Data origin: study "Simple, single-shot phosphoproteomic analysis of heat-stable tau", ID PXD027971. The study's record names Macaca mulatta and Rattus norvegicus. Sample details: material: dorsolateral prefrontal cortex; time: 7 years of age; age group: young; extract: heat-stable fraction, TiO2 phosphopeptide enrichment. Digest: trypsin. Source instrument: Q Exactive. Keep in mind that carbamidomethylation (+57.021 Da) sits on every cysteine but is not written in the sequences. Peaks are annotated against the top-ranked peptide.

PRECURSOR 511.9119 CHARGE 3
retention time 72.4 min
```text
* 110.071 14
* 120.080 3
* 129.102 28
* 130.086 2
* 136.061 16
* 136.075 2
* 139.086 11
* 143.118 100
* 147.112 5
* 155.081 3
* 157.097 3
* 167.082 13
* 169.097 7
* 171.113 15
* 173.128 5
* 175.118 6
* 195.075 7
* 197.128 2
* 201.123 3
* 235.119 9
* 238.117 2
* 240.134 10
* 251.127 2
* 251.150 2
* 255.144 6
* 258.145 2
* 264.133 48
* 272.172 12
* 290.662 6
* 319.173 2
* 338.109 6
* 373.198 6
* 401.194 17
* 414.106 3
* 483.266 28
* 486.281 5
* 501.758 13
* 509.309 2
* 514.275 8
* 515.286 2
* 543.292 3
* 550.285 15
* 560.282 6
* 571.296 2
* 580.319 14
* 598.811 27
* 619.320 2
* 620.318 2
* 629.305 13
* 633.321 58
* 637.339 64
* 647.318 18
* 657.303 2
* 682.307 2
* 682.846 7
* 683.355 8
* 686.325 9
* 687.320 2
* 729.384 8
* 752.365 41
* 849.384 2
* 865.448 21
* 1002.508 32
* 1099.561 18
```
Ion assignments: 175.118 = y_1 | 272.172 = y_2 | 483.266 = y_4 | 580.319 = y_5 | 290.662 = y_5 2+ | 637.339 = y_6 | 319.173 = y_6 2+ | 752.365 = y_7 | 865.448 = y_8 | 1002.508 = y_9 | 501.758 = y_9 2+ | 1099.561 = y_10 | 550.285 = y_10 2+ | 598.811 = y_11 2+ | 682.307 = y_12 2+ | 171.113 = b_2 | 338.109 = b_3 | 255.144 = y_2-NH3 | 620.318 = y_6-NH3 | 633.321 = y_12-H3PO4 2+ | 240.134 = b_3-H3PO4 | 571.296 = b_6-H3PO4 | 143.118 = a_2 | 155.081 = internal GP | 235.119 = internal PH | 251.150 = internal HL | 560.282 = internal PPHLD | 110.071 = Imm-H
Putative IDs:
1. AVS(+79.97)PPHLDGPPNPR - 99%
Elemental formula: C64H101N20O22P | Precursor error: +0.1 ppm | Matched intensity: 66% | Bonds covered: 11 of 13 | Measured neutral mass: 1532.714 Da | Order not shown by the fragments: A1-V2, P11-N12